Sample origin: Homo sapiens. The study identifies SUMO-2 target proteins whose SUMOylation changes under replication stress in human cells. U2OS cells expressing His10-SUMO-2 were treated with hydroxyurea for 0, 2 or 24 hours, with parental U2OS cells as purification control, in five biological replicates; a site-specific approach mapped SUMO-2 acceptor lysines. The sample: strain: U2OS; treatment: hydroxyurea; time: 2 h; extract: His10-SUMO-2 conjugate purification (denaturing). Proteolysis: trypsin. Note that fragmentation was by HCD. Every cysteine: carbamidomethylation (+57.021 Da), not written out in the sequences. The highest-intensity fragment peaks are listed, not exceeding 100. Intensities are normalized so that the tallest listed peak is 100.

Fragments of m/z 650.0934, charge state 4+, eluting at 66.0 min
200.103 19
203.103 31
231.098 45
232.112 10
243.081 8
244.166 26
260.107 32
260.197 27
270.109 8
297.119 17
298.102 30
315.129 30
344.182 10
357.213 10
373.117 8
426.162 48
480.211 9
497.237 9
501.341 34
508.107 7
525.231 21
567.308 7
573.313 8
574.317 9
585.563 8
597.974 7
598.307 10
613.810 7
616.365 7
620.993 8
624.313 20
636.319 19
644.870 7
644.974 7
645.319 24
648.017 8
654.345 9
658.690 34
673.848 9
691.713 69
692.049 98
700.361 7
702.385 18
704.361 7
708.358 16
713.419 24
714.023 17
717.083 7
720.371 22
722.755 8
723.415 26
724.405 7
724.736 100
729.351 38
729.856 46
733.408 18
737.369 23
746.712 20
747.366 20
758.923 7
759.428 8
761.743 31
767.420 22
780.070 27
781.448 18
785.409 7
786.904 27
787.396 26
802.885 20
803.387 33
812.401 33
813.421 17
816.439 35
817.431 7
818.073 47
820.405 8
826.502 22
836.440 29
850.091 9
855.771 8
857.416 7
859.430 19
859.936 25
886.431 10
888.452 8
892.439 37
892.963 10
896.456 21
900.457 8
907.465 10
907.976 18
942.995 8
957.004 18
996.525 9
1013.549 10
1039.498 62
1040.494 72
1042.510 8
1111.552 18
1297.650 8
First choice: [Gln->pyro-Glu]-QDAQVVLYRSYRHGDLPDIQIK (confident)
Modifications: cyclisation to pyroglutamate on the N-terminus
Molecular formula: C116H181N33O35
Theoretical neutral mass: 2596.3398 Da
Error: +1.8 ppm
Matched intensity: 33%
Cleavages seen: 10 of 21
Source protein: DNA-dependent protein kinase catalytic subunit (PRKDC, P78527)
Position in protein: 2765-2786
Species: Homo sapiens
Peak annotations: y_2 +IK 260.197, y_4 +IQ 501.341, y_5 +D 616.365, y_6 +P 713.419, y_6^2+ 357.213, y_7 +L 826.502, y_15^3+ 620.993, y_16^3+ +L 658.690, y_17^3+ +V 691.713, y_18^3+ +V 724.736, y_19^3+ +Q 767.420, b_3 +[Gln->pyro-Glu]-QDA 298.102, b_4 +Q 426.162, b_5 +V 525.231, b_15^2+ 886.431, b_14-NH3^2+ 820.405, b_18-NH3^2+ 1040.494, a_3 270.109, a_5 497.237, DAQ internal 315.129, y_17^3+ M+1 692.049